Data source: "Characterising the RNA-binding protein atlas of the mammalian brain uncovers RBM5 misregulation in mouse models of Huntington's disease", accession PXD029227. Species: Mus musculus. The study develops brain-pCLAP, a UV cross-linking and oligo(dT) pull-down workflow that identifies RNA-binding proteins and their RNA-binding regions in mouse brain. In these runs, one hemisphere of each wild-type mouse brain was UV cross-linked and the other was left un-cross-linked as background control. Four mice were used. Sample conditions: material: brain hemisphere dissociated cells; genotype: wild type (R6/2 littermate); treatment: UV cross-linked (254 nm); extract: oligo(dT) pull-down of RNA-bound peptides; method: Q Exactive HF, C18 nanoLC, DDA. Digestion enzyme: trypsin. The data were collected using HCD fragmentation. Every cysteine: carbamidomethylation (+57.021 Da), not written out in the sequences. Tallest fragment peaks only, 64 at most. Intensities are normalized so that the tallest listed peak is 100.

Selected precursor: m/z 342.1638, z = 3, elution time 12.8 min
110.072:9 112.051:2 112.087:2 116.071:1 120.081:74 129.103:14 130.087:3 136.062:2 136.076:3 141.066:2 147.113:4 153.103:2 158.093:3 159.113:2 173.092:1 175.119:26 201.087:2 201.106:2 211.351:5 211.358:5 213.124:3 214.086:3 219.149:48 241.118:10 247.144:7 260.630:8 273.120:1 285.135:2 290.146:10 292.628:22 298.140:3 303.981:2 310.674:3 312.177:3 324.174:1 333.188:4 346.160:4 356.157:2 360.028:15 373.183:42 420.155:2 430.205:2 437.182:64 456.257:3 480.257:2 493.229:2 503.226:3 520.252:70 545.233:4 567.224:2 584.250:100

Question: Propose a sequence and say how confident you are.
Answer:
1. RGSEDFGTR (probable)

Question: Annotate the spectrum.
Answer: immonium R-NH3 112.09 | immonium F 120.08 | y1-NH3 158.09 | y1 175.12 | b5++ 273.12 | y3 333.19 | b4 430.21 | y4 480.26 | b5 545.23

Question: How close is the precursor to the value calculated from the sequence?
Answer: The error is -3.7 ppm, given a calculated m/z of 342.1651.

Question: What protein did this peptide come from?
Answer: BCLAF1 and THRAP3 family member 3 (Bclaf3, A2AG58), residues 208 to 216.

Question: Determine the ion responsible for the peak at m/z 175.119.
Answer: The ion y1 gives the peak at m/z 175.119; it corresponds to the last residue (R), charge 1+.